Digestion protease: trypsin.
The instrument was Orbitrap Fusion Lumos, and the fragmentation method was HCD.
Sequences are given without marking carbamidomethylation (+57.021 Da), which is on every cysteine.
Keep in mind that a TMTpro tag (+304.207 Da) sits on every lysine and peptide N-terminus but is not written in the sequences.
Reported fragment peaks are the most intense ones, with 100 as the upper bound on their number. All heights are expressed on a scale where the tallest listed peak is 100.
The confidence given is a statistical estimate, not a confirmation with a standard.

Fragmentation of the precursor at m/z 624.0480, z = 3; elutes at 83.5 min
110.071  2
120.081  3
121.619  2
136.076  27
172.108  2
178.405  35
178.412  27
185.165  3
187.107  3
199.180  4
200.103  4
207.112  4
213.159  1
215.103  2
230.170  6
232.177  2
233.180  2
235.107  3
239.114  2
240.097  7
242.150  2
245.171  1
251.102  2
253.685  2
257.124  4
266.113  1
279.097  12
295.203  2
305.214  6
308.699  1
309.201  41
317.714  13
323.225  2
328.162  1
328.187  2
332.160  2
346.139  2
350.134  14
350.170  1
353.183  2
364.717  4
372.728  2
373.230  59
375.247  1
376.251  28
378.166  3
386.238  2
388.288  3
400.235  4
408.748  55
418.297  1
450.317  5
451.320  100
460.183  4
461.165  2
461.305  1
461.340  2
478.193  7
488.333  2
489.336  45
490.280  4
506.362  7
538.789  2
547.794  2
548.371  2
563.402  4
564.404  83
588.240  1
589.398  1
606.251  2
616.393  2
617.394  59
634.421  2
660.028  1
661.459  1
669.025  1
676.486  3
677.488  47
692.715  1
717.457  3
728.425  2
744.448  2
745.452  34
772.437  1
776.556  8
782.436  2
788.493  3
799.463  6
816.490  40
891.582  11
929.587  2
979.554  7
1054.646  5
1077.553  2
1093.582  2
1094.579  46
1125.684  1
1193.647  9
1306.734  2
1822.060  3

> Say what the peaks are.
451.320: y1; 564.404: y2; 677.488: y3; 776.556: y4; 891.582: y5; 1054.646: y6; 1125.684: y7; 376.251: b1; 489.336: b2; 617.394: b3; 745.452: b4; 816.490: b5; 979.554: b6; 1094.579: b7; 1193.647: b8; 1306.734: b9; 728.425: b4-NH3; 799.463: b5-NH3; 1077.553: b7-NH3; 461.340: a2; 589.398: a3; 717.457: a4; 788.493: a5; 172.108: internal QA-CO; 185.165: internal VL-CO; 187.107: internal DV-CO; 200.103: internal QA; 207.112: internal AY-CO; 213.159: internal VL; 215.103: internal DV; 235.107: internal AY; 242.150: internal LQ; 251.102: internal YD-CO; 257.124: internal QQ; 279.097: internal YD; 328.162: internal QQA; 328.187: internal DVL; 350.134: internal AYD; 378.166: internal YDV; 478.193: internal QAYD; 136.076: imm. Y; 305.214: intact tag

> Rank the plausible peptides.
1. ALQQAYDVLIK, probability 99%

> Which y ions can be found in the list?
y1, y2, y3, y4, y5, y6 and y7.

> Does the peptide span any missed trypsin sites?
Count: 0.

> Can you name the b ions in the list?
b1, b2, b3, b4, b5, b6, b7, b8 and b9.

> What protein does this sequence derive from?
DENN domain-containing protein 4C (DENND4C, Q5VZ89), residues 799 to 809.